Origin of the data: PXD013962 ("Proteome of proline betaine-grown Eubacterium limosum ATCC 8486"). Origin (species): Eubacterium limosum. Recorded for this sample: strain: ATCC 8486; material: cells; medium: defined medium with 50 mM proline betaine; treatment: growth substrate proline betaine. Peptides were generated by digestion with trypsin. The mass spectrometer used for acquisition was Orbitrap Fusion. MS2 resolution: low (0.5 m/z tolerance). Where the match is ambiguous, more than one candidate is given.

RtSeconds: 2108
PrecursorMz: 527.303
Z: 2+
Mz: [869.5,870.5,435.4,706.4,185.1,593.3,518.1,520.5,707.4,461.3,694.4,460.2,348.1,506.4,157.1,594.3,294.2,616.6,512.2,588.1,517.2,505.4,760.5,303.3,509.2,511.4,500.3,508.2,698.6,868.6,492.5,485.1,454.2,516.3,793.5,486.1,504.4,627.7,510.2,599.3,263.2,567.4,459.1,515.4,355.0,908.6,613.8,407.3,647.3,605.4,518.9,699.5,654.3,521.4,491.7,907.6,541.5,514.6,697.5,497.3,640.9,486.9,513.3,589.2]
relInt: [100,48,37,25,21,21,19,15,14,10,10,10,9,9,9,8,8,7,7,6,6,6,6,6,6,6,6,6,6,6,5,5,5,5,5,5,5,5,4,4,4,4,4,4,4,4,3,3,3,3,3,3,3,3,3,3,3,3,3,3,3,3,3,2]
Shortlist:
#1 ALYLDALFK (confidence 99%)
Calculated monoisotopic mass: 1052.5906 Da
Matched intensity: 60%
Bond coverage: 6 of 8
Precursor neutral mass: 1052.591 Da
Stretches of unproven order: A1-L2, D5-A6
Fragment assignments:
m/z 294.2: y2
m/z 407.3: y3
m/z 593.3: y5
m/z 706.4: y6
m/z 869.5: y7
m/z 435.4: y7++
m/z 185.1: b2
m/z 348.1: b3
m/z 461.3: b4
m/z 647.3: b6
m/z 760.5: b7
m/z 907.6: b8
m/z 157.1: a2
m/z 518.1: parent-H2O++
m/z 594.3: y5 13C
m/z 707.4: y6 13C
m/z 870.5: y7 13C